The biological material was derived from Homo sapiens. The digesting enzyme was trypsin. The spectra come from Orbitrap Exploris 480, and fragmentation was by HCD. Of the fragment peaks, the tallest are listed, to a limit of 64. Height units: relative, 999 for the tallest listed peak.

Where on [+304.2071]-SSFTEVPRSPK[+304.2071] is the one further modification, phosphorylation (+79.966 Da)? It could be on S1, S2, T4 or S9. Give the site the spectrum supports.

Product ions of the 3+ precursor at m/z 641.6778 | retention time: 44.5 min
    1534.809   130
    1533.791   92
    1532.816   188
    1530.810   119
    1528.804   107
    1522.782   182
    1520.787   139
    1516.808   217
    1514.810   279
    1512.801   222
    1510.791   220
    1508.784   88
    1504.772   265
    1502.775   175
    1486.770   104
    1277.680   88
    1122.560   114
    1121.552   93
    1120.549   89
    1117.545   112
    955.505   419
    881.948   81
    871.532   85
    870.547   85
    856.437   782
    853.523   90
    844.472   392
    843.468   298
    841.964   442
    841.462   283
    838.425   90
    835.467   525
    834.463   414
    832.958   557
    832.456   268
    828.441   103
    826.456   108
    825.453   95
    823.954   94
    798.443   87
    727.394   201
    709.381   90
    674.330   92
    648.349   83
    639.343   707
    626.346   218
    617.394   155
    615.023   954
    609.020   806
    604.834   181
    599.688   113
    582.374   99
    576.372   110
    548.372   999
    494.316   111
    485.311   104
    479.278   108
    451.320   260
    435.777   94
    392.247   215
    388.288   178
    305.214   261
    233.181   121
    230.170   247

It sits on S9: [+304.2071]-SSFTEVPRS[+79.9663]PK[+304.2071]. Localization to S9 is in line with b4 at 727.394, b5 at 856.437 and b6 at 955.505; localization to T4 is not. What is seen for b3 at 626.346, b5 at 856.437 and b6 at 955.505 fits S9 and does not fit S2. The site that agrees with b3 at 626.346, b5 at 856.437 and b6 at 955.505 is S9 and not S1.

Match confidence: secure, 99%
Ion assignments: 305.21 is whole tag, 392.25 is b1, 435.78 is y5-H3PO4++, 451.32 is y1, 479.28 is b2, 485.31 is y6-H3PO4++, 548.37 is y2, 604.83 is b8++, 609.02 is precursor-H3PO4+++, 617.39 is y3-H3PO4, 626.35 is b3, 639.34 is b9-H3PO4++, 709.38 is b4-H2O, 727.39 is b4, 828.44 is a5, 838.43 is b5-H2O, 856.44 is b5, 870.55 is y5-H3PO4, 955.51 is b6, 1277.68 is b9-H3PO4